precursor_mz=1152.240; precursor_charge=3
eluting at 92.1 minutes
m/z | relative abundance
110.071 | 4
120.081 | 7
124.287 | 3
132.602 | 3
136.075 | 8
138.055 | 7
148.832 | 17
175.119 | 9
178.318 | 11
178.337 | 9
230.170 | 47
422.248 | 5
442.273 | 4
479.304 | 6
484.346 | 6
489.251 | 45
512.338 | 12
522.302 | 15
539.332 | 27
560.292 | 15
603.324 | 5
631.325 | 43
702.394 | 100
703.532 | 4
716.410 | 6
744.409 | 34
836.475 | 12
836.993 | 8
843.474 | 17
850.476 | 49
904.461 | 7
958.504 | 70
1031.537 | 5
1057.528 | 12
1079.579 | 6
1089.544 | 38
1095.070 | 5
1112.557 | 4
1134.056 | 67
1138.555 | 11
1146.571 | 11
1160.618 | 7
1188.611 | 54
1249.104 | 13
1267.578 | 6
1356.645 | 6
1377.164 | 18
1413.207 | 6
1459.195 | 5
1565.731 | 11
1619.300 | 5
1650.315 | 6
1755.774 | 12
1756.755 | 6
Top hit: not identified
Measured neutral mass: 3453.698 Da

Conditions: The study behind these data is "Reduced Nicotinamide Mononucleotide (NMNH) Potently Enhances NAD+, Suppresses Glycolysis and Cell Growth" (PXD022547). The sample was obtained from Homo sapiens. Experimental condition: material: cultured cells. The sample was digested using trypsin. Instrument and fragmentation method: Orbitrap Fusion Lumos, HCD.